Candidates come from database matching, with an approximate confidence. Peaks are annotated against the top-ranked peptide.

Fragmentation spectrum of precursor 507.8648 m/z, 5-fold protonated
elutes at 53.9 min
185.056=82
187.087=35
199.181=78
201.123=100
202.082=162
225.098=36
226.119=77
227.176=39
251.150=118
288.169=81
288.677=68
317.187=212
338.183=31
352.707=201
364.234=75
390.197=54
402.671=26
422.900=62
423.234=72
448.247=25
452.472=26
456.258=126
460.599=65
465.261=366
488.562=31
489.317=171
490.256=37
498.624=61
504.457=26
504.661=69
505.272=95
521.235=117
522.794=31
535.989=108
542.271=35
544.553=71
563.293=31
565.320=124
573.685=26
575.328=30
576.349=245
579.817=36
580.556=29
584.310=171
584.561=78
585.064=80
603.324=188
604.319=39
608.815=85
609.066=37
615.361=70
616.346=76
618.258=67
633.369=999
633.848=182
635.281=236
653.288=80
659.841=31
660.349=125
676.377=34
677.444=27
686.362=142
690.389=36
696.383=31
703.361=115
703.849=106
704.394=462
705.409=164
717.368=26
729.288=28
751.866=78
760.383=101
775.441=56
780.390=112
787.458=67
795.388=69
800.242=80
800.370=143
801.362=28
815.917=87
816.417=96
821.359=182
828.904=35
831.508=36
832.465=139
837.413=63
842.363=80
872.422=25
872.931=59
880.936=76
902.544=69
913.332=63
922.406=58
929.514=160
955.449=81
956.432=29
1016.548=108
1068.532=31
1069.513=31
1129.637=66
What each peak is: 489.317 -> y4, 576.349 -> y5 +S, 288.677 -> y5 2+, 633.369 -> y6 +G, 317.187 -> y6 2+, 704.394 -> y7 +A, 352.707 -> y7 2+, 775.441 -> y8 +A, 832.465 -> y9 +G, 929.514 -> y10 +P, 465.261 -> y10 2+, 1016.548 -> y11 +S, 1129.637 -> y12 +L, 565.320 -> y12 2+, 633.848 -> y13 2+ +H, 422.900 -> y13 3+, 690.389 -> y14 2+ +L, 460.599 -> y14 3+, 535.989 -> y16 3+ +LL, 573.685 -> y17 3+ +L, 696.383 -> y20 3+ +HC(+57.02)A, 202.082 -> b2 +SN, 703.849 -> b12 2+, 760.383 -> b13 2+ +L, 880.936 -> b16 2+ +SPG, 615.361 -> y6-H2O, 616.346 -> y6-NH3, 456.258 -> y10-H2O 2+, 185.056 -> b2-NH3, 800.242 -> b7-NH3, 913.332 -> b8-NH3, 751.866 -> b13-NH3 2+, 795.388 -> b14-NH3 2+, 872.422 -> b16-NH3 2+, 504.457 -> p-NH3 5+, 199.181 -> LL-CO internal, 201.123 -> LS internal, 225.098 -> SH internal, 226.119 -> PGA internal, 227.176 -> LL internal, 251.150 -> LH internal, 338.183 -> HLS internal, 364.234 -> LLH internal, 423.234 -> y13 3+ isotope, 504.661 -> p-NH3 5+ isotope
Matches:
1. SNC(+57.02)SHC(+57.02)ALLLLHLSPGAAGSSRVK (99%)
Calculated monoisotopic mass: 2534.2846 Da; Share of listed intensity explained: 60%; Bonds covered: 15 of 23; Protein match: Zinc finger transcription factor Trps1 (TRPS1, Q9UHF7); Order not fixed by the main ion series: S1-N2, C3-S4, H5-A7, S21-K24

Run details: Biological source: Homo sapiens. The sample: strain: U2OS; treatment: hydroxyurea; time: 2 h; extract: His10-SUMO-2 conjugate purification (denaturing). Protein digestion was performed with trypsin. For these spectra the fragmentation method was HCD.